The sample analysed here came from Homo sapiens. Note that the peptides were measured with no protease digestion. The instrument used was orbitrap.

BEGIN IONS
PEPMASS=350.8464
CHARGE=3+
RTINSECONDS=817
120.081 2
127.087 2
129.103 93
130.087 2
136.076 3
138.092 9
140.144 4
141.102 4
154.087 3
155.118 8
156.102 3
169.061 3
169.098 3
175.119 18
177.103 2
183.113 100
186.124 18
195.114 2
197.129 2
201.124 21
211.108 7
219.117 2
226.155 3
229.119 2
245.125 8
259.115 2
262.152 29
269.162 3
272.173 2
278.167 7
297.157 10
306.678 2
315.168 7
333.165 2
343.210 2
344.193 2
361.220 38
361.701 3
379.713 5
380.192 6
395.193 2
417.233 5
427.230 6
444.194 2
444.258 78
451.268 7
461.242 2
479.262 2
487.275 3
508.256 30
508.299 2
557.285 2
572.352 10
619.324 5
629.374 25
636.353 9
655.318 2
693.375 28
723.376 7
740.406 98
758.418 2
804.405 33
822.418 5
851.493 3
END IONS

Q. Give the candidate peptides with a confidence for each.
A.
#1 EVEGKM[+15.9949]VSR | 99%

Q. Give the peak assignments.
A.
ion	m/z
y4-CH4SO	444.258
y3	361.220
y7-H2O	804.405
y4	508.256
y2	262.152
y6	693.375
y6-CH4SO	629.374
a2	201.124
y1	175.119
y5-CH4SO	572.352
int(EGK-H2O)	297.157
y5	636.353
y2-NH3	245.125
int(EGK)	315.168
b2-H2O	211.108
y5-NH3	619.324
y7	822.418
y3-H2O	343.210
y7-CH4SO	758.418
b2	229.119
y3-NH3	344.193
y8^2	461.242
b7^2	395.193

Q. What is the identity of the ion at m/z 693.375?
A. At m/z 693.375: y6, corresponding to the last 6 residues (GKMVSR), charge 1+.

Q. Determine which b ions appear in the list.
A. b2 and b7.